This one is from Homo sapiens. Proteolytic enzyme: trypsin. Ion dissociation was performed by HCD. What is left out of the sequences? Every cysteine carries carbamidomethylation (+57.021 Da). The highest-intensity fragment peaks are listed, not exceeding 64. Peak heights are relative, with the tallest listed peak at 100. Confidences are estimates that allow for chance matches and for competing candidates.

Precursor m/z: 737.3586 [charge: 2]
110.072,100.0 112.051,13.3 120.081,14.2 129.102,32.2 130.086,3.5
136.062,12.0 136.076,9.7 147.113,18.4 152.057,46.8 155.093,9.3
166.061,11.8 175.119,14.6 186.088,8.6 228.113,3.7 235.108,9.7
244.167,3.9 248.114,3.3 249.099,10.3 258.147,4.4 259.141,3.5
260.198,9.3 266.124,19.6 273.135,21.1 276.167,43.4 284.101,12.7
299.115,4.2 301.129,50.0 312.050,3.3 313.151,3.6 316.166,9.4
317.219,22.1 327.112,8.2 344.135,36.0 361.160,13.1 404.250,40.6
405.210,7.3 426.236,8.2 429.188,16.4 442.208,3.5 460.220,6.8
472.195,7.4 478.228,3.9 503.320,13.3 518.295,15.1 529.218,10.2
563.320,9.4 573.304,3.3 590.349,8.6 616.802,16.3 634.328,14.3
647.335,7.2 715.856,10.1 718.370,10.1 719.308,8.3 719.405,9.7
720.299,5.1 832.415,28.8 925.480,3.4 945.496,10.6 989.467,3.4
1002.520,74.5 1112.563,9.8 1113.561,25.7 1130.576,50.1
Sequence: (+43.01)-YHQGINAEIETR (confidence 0.99)
Elemental formula: C62H96N20O22; Backbone bonds with an ion: 11 of 11; Species: Homo sapiens
Interpreted peaks: 175.119 is y1+, 276.167 is y2+, 405.210 is y3+, 518.295 is y4+, 647.335 is y5+, 718.370 is y6+, 832.415 is y7+, 945.496 is y8+, 1002.520 is y9+, 1130.576 is y10+, 634.328 is y11++, 344.135 is b2+, 472.195 is b3+, 529.218 is b4+, 259.141 is y2-NH3+, 1112.563 is y10-H2O+, 1113.561 is y10-NH3+, 186.088 is int QG, 266.124 is int HQ, 110.072 is imm. H, 136.076 is imm. Y